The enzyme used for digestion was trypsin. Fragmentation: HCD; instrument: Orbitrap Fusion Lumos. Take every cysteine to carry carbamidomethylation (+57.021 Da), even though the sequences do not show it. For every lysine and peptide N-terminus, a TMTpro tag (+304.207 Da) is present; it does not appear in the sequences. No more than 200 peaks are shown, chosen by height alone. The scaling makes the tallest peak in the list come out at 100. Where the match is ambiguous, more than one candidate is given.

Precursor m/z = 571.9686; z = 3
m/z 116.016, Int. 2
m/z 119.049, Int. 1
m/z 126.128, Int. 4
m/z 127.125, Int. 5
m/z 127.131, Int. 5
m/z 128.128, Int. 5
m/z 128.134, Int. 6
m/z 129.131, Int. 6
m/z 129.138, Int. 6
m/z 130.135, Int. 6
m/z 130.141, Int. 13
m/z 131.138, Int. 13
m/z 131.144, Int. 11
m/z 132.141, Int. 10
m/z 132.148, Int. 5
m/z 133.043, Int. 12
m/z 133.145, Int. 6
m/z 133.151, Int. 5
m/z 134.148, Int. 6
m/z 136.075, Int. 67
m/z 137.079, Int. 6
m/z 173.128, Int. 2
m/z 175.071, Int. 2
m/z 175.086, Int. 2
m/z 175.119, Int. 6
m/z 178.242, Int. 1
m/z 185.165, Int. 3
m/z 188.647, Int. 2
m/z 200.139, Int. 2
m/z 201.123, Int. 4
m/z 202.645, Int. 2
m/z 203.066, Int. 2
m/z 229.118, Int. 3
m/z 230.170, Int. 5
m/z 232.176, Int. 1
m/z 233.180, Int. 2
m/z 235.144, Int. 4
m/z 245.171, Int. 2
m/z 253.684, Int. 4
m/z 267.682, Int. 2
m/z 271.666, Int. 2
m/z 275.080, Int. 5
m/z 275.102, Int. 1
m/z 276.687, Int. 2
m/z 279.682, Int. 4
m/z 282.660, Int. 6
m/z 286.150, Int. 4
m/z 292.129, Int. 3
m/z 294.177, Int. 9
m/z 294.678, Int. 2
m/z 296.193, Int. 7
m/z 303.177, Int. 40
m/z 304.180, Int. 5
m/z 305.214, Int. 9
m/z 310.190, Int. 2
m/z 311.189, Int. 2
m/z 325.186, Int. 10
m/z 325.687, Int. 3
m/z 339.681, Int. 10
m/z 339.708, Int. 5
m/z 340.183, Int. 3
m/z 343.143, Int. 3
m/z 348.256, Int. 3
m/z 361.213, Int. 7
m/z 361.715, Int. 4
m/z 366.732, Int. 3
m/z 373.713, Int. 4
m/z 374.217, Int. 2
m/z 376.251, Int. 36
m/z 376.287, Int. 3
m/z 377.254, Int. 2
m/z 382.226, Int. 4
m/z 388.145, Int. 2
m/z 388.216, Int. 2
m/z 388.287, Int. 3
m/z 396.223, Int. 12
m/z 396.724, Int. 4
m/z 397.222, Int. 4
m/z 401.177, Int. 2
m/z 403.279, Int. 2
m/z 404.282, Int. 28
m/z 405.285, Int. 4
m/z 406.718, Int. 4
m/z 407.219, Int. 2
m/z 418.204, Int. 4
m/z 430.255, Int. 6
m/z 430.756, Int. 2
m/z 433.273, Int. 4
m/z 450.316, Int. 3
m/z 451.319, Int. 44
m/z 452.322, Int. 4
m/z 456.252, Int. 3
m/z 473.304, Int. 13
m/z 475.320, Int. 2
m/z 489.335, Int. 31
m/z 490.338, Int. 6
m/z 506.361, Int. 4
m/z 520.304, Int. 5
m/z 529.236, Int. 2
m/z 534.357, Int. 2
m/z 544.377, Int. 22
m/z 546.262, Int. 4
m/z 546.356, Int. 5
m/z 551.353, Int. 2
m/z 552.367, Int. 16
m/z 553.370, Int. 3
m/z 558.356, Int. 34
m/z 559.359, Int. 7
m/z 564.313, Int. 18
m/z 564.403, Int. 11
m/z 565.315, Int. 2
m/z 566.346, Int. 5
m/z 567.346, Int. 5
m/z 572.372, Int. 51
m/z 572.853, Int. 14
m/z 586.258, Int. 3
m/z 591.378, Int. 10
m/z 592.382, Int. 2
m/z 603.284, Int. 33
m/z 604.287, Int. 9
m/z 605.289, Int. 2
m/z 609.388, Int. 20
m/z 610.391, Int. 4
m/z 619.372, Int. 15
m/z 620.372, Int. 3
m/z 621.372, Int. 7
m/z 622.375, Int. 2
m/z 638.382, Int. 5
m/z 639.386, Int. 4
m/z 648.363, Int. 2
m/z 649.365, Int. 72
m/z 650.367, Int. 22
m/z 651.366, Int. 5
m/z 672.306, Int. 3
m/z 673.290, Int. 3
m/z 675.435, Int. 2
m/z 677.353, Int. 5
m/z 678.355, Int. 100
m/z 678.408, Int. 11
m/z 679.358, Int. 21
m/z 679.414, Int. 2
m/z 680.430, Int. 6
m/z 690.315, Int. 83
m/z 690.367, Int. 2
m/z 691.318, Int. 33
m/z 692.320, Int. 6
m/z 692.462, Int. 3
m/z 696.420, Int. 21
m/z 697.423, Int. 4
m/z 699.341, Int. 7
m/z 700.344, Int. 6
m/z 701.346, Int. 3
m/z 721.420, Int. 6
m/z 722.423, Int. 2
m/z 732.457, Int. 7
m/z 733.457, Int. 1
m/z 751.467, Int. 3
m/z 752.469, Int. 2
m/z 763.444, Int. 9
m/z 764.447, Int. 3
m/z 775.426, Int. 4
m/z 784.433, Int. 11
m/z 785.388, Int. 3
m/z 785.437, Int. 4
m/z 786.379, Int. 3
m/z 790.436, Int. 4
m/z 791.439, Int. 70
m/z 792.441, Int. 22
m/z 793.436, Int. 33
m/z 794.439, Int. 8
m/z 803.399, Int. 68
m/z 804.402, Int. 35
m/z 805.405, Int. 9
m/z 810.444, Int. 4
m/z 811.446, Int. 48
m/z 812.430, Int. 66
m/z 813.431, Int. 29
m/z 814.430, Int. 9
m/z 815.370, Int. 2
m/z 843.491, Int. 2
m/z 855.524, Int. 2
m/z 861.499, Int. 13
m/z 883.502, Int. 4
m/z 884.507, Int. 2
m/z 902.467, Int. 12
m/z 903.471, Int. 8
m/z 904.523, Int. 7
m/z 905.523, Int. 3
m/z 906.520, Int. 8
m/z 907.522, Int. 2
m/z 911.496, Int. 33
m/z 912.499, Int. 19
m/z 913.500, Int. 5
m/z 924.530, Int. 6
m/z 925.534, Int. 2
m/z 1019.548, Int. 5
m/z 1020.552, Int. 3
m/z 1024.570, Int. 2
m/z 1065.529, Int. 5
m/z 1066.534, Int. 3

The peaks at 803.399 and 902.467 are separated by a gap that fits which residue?
A residue mass of 99.068, that of valine (V), matches the observed gap of 99.068.

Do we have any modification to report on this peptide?
No.

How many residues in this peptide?
Number of residues: 12.

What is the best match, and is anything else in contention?
  ALCYVISGQDQR | 99%

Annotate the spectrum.
126.128: reporter ion, 127.125: reporter ion, 127.131: reporter ion, 128.128: reporter ion, 128.134: reporter ion, 129.131: reporter ion, 129.138: reporter ion, 130.135: reporter ion, 130.141: reporter ion, 131.138: reporter ion, 131.144: reporter ion, 132.141: reporter ion, 132.148: reporter ion, 133.043: immonium C(cam), 133.145: reporter ion, 133.151: reporter ion, 134.148: reporter ion, 136.075: immonium Y, 137.079: immonium Y iso1, 173.128: int IS-CO, 175.119: y1, 201.123: int IS, 286.150: y2-NH3, 303.177: y2, 304.180: y2 iso1, 305.214: tag ion, 348.256: a1, 376.251: b1, 377.254: b1 iso1, 388.145: int SGQD, 401.177: y3-NH3, 418.204: y3, 489.335: b2, 490.338: b2 iso1, 529.236: y4-NH3, 546.262: y4, 586.258: y5-NH3, 603.284: y5, 604.287: y5 iso1, 605.289: y5 iso2, 621.372: a3, 622.375: a3 iso1, 649.365: b3, 650.367: b3 iso1, 651.366: b3 iso2, 672.306: y6-H2O, 673.290: y6-NH3, 690.315: y6, 691.318: y6 iso1, 692.320: y6 iso2, 784.433: a4, 785.388: y7-H2O, 785.437: a4 iso1, 786.379: y7-NH3, 803.399: y7, 804.402: y7 iso1, 805.405: y7 iso2, 812.430: b4, 813.431: b4 iso1, 814.430: b4 iso2, 883.502: a5, 884.507: a5 iso1, 902.467: y8, 903.471: y8 iso1, 911.496: b5, 912.499: b5 iso1, 913.500: b5 iso2, 1065.529: y9, 1066.534: y9 iso1

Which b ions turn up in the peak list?
b1, b2, b3, b4 and b5.